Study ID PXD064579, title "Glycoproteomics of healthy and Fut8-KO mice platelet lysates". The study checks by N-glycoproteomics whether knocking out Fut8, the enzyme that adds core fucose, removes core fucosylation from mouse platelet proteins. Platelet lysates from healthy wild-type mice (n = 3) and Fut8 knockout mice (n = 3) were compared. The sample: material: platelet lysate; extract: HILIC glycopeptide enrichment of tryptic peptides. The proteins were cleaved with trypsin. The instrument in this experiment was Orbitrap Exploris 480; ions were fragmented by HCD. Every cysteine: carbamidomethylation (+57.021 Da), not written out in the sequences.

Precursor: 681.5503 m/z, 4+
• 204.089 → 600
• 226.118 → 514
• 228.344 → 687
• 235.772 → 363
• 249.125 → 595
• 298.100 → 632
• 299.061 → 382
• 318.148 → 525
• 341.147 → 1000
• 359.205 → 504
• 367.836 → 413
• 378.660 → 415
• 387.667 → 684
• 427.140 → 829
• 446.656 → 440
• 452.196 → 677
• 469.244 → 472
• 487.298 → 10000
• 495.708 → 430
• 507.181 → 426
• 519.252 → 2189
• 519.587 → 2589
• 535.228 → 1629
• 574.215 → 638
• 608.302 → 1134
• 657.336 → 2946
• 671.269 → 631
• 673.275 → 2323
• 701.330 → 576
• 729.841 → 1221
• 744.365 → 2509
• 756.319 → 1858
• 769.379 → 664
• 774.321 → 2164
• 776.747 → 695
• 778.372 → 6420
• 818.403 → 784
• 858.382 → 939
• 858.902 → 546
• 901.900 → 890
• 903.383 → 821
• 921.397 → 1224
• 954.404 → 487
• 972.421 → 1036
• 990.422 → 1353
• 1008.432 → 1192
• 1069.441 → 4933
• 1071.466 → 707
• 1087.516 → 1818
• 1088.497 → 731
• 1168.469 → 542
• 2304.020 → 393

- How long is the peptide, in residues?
  Peptide length = 24 residues.

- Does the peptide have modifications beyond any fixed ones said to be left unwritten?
  Modifications to report: none.

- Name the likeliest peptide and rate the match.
  CHEFVTFSCPGADKGPDTDDPRSK
Posterior probability: 0.99

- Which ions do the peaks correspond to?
  226.118 int PGA, 249.125 int TF, 298.100 b2, 341.147 int PGAD, 378.660 b6-H2O^2, 387.667 b6^2, 427.140 b3, 452.196 b7-H2O^2, 469.244 int PGADK, 487.298 y4, 495.708 b8-H2O^2, 519.252 y15^3, 519.587 y15^3 13C, 574.215 b4, 608.302 y11^2, 673.275 b5, 701.330 y13^2, 729.841 y14^2, 756.319 b6-H2O, 769.379 y15-H2O^2, 774.321 b6, 778.372 y15^2, 818.403 y7, 858.382 y16^2, 901.900 y17^2, 903.383 b7-H2O, 921.397 b7, 990.422 b8-H2O, 1008.432 b8, 1087.516 y10, 1168.469 b9

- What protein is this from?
  Protein kinase C alpha type (Prkca, P20444), residues 78 to 101.